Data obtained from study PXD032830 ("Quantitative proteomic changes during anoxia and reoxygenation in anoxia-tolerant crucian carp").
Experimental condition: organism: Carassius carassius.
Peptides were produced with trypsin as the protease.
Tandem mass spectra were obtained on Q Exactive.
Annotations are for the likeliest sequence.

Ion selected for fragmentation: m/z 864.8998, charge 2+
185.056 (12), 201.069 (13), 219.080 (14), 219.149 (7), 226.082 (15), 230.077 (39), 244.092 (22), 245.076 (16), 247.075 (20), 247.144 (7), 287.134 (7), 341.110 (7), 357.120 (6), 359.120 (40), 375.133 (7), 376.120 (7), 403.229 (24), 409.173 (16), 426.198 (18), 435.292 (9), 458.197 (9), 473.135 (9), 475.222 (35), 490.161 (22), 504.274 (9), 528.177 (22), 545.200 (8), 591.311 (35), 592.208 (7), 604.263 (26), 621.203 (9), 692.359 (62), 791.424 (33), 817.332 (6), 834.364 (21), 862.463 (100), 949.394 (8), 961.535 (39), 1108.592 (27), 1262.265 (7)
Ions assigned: 219.080: a2 | 219.149: int. FV-CO | 226.082: int. EN-H2O | 244.092: int. EN | 245.076: int. DE | 247.075: b2 | 247.144: int. FV | 287.134: int. TNA | 341.110: int. DEN-H2O | 357.120: int. ENM-H2O | 359.120: int. DEN | 375.133: int. ENM | 376.120: b3 | 403.229: y4 | 473.135: b4-NH3 | 490.161: b4 | 504.274: y5 | 591.311: y6 | 621.203: b5 | 692.359: y7 | 791.424: y8 | 862.463: y9 | 961.535: y10 | 1108.592: y11
Best hit: MDENMFVAVTSTNAAK, probability 99%
Share of listed intensity explained: 68%
Backbone bonds with an ion: 11 of 15
Neutral mass: 1727.785 Da